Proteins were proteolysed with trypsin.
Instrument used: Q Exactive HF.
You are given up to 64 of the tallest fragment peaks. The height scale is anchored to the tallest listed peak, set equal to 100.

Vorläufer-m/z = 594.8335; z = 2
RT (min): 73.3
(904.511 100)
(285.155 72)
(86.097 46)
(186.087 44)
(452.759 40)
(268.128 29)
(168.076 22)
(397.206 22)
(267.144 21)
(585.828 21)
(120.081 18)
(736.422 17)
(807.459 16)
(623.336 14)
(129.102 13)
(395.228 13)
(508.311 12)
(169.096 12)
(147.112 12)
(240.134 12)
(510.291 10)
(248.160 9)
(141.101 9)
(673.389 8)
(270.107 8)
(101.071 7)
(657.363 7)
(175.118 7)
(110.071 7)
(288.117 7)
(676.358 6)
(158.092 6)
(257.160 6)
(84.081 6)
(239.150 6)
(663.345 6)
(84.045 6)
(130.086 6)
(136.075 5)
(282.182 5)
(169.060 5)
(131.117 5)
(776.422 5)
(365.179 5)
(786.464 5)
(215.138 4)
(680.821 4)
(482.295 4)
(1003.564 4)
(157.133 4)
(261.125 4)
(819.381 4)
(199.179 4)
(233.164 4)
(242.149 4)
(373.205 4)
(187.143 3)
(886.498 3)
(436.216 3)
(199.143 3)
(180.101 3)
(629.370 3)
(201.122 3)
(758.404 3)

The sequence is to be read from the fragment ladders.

Converting the precursor at m/z 594.8335 (2+) to neutral mass gives 1187.652 Da.

y ladder from the C-terminus, baseline water + proton = 19.018:
y1 147.112: +128.094 = K
y2 248.160: +101.048 = T
y3 395.228: +147.068 = F
y4 508.311: +113.083 = L/I
y5 623.336: +115.025 = D
y6 736.422: +113.086 = L/I
y7 807.459: +71.037 = A
y8 904.511: +97.052 = P
Going from the last y ion to the whole peptide (MH+): 284.15 = possibly Q + R

b ladder, starting at 1.007 for a proton, read from the N-terminus:
b2 186.087: +185.080 = possibly A + N, or G + Q
b3 285.155: +99.068 = V

The steps fix (185.080 Da)VPALDLFTK, where a mass stands for residues that they leave open. Leu and Ile weigh the same, so both are written L.

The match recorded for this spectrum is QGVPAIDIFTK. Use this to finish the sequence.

The gap of 185.080 is QG, calculated 185.080.
Calculated mass 1187.655 Da; observed 1187.652 Da.

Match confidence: 0.99
Fragment annotation: 904.511: y8; 285.155: b3; 86.097: immonium L/I; 186.087: b2; 452.759: y8^2; 268.128: b3-NH3; 168.076: b2-H2O; 397.206: PAID internal; 267.144: b3-H2O; 585.828: parent-H2O^2; 120.081: immonium F; 736.422: y6; 807.459: y7; 623.336: y5; 129.102: y1-H2O; 395.228: y3; 508.311: y4; 169.096: PA internal; 147.112: y1; 510.291: PAIDI internal; 248.160: y2; 141.101: PA-CO internal; 101.071: a1; 657.363: PAIDIF internal; 158.092: a2; 257.160: a3; 84.081: immonium K-NH3; 663.345: b7-H2O; 84.045: immonium Q-NH3; 130.086: y1-NH3; 282.182: PAI internal; 169.060: b2-NH3; 776.422: b8-H2O; 365.179: b4-NH3; 886.498: y8-H2O; 436.216: b5-NH3